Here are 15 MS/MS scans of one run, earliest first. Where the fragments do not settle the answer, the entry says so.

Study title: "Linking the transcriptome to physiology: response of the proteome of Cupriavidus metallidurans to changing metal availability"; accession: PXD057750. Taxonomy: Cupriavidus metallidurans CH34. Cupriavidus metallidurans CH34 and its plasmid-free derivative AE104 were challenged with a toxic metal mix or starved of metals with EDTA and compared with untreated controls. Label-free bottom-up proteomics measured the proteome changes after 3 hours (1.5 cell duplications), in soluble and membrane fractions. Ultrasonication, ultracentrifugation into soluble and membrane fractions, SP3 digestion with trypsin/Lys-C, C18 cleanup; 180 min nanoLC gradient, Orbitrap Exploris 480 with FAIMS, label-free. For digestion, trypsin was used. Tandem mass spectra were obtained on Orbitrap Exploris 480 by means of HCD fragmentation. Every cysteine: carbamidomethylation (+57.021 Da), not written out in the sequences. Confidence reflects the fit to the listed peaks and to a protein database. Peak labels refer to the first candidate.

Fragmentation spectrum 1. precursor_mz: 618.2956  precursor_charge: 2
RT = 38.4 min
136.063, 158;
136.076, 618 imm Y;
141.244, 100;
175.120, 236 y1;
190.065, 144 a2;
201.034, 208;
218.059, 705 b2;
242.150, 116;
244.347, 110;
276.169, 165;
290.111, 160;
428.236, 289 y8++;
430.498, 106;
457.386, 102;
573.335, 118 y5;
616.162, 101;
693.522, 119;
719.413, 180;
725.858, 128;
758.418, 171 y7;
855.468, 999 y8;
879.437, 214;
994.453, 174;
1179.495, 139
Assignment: GCYPGQEVVAR
Conf.: 99%

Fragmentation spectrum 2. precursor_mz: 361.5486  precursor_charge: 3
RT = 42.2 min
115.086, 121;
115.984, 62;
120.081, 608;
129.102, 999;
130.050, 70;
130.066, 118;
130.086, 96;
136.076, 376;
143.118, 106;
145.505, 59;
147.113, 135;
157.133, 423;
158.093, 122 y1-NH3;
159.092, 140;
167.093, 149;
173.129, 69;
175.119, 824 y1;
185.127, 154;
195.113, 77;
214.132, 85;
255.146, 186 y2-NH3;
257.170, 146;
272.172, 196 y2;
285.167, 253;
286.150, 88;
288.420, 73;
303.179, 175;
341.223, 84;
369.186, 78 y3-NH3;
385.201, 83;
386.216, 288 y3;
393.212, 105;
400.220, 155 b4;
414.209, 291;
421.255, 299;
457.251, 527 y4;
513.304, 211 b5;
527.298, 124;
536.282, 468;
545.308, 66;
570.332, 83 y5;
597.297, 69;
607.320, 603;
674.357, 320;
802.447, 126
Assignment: KGVDLLANPR
Conf.: 99%

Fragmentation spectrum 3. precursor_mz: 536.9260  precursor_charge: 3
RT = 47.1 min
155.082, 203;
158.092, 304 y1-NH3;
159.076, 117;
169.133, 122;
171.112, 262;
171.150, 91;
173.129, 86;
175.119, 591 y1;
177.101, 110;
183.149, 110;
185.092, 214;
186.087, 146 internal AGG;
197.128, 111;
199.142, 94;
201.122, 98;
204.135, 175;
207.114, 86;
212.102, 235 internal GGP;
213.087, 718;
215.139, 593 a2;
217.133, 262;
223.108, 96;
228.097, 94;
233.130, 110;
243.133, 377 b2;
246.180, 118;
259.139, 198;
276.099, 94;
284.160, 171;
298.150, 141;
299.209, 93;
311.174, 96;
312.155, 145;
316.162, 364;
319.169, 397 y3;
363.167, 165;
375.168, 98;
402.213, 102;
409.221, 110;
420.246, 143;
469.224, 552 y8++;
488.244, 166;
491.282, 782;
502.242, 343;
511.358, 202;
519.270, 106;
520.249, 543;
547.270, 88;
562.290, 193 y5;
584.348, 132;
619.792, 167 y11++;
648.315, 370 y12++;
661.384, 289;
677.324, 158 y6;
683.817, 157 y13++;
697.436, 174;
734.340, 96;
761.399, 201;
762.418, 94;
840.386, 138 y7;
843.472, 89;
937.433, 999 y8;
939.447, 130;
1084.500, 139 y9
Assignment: IEAGGPFPYDKDGSR
Conf.: 99%

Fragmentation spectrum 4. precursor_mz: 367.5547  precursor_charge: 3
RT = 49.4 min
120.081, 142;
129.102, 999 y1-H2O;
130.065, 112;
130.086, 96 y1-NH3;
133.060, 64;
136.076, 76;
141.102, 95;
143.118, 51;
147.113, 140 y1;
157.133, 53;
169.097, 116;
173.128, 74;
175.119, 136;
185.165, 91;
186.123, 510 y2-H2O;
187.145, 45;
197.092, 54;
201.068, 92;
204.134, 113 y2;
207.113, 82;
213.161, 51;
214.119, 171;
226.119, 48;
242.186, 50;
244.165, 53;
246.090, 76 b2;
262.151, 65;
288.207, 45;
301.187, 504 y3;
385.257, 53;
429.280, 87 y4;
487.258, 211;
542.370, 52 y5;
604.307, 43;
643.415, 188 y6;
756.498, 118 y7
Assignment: MNVITLKPGK
Conf.: 99%

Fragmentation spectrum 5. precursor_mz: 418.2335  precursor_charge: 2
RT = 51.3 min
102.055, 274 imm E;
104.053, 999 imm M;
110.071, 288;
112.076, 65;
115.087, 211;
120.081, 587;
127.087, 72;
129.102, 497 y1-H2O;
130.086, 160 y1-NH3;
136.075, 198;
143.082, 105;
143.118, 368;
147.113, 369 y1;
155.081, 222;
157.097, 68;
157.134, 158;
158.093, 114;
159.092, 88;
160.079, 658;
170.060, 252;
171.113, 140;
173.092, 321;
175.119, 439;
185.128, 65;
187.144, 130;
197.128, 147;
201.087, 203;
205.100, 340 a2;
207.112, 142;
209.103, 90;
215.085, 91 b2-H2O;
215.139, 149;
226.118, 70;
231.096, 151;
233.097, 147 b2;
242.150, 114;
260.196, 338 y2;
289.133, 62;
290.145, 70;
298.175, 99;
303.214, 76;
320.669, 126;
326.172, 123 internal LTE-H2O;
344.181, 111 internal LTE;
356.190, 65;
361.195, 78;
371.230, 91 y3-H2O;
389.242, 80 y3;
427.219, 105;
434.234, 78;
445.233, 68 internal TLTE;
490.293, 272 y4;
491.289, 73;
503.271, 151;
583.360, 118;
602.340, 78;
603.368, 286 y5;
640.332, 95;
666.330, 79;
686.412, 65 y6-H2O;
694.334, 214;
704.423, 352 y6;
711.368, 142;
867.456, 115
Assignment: MTLTELK
Conf.: 99%

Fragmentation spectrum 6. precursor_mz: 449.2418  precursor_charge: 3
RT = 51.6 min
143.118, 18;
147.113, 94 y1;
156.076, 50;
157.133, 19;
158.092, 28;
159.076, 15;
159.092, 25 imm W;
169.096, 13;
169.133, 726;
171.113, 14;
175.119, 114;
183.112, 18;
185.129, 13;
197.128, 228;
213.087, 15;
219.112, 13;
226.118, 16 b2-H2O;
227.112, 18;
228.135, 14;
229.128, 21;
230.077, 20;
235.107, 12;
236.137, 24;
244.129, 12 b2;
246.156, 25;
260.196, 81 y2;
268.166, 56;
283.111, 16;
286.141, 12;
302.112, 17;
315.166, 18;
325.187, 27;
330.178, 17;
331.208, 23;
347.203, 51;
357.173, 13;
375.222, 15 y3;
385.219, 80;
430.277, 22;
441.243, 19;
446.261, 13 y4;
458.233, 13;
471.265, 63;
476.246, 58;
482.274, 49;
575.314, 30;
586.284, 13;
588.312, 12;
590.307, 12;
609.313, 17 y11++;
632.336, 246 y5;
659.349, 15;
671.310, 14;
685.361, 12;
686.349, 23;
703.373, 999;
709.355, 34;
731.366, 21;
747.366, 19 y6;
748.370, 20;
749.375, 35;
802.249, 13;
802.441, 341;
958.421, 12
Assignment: KDGGIKDWADLK
Conf.: 90%
Probable second peptide in the scan: RIDPIGTCVGVR [z=3] - y1 175.119, y3 331.208, b3 385.219, y4 430.277, b4 482.274, y5 590.307

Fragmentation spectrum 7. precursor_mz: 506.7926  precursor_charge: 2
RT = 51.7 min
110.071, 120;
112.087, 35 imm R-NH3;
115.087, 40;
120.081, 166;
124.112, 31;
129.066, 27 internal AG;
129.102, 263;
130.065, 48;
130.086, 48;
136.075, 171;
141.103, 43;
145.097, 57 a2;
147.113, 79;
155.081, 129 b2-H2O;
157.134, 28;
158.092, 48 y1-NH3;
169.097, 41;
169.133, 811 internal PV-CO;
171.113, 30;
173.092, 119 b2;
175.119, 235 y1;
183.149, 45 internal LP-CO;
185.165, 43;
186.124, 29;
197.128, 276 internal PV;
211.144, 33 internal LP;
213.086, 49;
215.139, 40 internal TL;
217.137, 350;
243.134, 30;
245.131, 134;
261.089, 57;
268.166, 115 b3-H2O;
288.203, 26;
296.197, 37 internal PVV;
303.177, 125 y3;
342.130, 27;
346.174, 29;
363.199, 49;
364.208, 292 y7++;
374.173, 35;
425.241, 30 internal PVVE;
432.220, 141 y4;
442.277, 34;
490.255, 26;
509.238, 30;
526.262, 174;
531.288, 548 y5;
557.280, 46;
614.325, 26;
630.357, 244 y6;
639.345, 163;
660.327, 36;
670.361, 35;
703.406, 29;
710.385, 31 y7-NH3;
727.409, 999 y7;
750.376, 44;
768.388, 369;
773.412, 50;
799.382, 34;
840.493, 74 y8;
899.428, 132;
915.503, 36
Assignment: ATLPVVEAGR
Conf.: 99%
Probable second peptide in the scan: LMEIYSTR [z=2] - b2 245.131, y3 363.199, b3 374.173, y4 526.262, y5 639.345, y6 768.388, y7 899.428

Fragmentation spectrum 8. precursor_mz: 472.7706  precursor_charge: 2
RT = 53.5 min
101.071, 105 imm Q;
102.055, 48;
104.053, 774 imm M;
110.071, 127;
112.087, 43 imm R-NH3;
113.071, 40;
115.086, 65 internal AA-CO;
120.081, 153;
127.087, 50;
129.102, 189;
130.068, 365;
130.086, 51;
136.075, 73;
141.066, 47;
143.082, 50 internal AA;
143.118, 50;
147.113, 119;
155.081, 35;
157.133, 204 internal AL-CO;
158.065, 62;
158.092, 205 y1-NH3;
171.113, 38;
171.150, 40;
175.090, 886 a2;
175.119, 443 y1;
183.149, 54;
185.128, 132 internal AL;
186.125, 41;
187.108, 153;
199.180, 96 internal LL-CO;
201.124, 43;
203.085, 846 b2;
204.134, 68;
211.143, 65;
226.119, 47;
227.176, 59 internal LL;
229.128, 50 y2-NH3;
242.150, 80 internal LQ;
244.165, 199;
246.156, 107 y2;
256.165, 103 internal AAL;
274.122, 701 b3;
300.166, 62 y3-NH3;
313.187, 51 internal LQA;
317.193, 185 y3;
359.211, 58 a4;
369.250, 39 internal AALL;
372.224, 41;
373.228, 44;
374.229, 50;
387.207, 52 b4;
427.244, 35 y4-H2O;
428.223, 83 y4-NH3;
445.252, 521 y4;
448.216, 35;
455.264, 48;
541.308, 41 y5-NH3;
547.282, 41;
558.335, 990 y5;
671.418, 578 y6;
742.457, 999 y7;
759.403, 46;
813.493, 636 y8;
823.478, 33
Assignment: MAALLQAAR
Conf.: 99%

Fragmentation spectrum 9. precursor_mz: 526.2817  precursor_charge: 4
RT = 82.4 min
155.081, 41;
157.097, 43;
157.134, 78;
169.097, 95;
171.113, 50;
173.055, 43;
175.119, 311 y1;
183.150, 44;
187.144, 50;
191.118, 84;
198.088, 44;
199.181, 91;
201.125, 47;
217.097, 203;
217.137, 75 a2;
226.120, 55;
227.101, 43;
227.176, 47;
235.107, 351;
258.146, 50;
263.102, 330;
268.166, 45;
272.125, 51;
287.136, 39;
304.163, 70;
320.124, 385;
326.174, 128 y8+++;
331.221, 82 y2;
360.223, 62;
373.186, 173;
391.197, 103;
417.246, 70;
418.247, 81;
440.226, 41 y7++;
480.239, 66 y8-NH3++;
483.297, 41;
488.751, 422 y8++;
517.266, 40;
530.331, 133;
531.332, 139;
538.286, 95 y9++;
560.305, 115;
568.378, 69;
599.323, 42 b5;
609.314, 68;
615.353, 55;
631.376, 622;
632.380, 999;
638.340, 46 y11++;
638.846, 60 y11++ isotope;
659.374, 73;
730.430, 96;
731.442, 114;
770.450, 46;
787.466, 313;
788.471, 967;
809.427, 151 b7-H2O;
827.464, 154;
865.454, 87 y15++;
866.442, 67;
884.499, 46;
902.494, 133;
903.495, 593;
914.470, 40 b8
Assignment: MLKPEVESLVPGQTFDRR
Conf.: 99%

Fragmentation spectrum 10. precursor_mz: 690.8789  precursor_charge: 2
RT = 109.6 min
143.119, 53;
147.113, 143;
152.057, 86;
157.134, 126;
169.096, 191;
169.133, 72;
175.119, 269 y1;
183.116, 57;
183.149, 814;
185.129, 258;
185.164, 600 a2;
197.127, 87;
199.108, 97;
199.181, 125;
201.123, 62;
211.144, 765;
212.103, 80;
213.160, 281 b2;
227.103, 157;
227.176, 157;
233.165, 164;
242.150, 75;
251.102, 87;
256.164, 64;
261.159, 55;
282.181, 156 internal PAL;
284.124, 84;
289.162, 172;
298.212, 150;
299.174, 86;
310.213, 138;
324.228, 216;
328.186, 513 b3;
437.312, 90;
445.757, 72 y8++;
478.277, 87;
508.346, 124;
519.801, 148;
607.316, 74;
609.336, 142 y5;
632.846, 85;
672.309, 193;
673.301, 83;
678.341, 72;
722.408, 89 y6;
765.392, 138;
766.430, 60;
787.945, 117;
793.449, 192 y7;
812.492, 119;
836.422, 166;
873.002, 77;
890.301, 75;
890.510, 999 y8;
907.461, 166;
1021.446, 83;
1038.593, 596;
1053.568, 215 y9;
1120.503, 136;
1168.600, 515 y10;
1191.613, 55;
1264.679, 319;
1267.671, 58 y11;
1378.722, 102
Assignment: IVDYPALSAYLR
Conf.: 99%

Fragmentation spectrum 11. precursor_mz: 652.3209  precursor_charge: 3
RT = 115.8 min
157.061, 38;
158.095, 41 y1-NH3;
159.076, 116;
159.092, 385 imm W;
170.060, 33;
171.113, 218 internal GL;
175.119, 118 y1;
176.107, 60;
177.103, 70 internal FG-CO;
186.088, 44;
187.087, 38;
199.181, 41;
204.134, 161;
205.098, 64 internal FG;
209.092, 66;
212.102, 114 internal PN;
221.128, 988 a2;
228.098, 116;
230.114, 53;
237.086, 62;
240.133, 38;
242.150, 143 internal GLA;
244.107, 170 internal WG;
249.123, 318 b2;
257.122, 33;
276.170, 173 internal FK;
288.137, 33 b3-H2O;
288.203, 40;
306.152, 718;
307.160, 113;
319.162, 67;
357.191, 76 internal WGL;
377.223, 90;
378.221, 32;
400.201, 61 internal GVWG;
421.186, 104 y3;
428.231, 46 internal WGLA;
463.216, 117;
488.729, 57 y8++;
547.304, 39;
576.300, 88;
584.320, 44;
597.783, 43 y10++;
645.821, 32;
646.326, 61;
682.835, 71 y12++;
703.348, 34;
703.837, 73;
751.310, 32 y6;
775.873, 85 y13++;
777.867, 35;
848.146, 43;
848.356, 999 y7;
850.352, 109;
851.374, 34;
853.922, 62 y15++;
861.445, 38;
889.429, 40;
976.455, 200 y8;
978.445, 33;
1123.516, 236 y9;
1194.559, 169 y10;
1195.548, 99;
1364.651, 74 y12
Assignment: TFGVWGLAFKPNTDDMR
Conf.: 99%

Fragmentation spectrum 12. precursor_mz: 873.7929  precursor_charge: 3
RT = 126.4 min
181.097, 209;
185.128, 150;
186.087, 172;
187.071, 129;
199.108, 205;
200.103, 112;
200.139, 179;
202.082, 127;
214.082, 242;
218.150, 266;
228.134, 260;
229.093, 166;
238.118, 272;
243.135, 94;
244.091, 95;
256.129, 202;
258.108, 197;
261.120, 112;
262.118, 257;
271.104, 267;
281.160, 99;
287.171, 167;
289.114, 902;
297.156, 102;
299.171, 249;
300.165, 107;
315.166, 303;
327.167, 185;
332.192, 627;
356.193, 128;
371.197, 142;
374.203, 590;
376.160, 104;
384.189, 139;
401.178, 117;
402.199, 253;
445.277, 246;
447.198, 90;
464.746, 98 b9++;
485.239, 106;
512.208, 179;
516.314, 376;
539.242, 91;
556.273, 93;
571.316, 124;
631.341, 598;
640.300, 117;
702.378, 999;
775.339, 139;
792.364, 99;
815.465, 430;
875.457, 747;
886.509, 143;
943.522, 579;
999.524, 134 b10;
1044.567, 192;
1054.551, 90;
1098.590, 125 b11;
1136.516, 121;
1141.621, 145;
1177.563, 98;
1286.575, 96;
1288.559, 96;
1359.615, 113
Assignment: RIGSGTLNEAVVFVDDDVSNIGTIK
Conf.: 60%

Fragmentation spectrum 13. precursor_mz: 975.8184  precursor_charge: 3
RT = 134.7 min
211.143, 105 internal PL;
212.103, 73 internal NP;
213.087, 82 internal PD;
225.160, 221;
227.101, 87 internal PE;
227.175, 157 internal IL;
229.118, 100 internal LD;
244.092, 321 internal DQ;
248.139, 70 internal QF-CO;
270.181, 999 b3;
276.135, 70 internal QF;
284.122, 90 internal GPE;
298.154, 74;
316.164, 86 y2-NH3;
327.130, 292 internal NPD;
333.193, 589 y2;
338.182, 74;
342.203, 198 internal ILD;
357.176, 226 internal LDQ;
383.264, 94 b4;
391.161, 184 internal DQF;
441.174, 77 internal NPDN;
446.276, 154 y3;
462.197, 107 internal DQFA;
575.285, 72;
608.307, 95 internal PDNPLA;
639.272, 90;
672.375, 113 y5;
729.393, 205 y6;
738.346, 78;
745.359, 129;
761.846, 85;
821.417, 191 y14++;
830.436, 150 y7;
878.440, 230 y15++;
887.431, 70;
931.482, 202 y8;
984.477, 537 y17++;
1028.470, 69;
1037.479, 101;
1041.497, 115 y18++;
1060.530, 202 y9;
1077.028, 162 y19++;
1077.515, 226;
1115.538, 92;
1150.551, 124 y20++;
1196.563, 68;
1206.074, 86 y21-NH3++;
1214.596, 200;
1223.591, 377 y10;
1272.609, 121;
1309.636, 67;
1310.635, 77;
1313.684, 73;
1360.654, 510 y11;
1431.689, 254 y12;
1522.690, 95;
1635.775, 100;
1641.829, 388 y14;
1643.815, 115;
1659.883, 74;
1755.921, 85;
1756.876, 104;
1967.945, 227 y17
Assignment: GVILDQFANPDNPLAHYETTGPEIWK
Conf.: 99%

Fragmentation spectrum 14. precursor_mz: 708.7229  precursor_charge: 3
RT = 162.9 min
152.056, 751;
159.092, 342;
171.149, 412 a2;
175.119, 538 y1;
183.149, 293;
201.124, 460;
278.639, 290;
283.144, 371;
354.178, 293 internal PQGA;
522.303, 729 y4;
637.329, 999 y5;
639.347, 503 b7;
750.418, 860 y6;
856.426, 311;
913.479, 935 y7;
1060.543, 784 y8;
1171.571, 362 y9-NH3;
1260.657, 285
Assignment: VVSPQGALLAQFYIDLYAR
Conf.: 90%

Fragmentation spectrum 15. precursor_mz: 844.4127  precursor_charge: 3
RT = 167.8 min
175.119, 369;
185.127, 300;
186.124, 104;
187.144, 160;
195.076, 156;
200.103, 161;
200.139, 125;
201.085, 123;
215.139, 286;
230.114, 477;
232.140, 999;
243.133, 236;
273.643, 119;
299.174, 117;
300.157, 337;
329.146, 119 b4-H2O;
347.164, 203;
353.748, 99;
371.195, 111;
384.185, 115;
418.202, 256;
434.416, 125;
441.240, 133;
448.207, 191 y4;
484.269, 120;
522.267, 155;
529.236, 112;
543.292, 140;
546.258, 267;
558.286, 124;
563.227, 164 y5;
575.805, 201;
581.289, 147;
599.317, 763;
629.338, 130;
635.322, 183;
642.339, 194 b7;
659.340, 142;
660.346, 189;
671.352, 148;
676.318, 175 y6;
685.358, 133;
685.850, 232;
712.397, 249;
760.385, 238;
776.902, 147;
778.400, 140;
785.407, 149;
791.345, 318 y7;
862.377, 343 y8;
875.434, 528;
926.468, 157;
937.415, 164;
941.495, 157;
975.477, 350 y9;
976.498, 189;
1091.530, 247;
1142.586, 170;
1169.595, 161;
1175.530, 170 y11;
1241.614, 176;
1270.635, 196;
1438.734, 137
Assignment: TTGSPVVAVCAAIEAEIADLDDADK
Conf.: 90%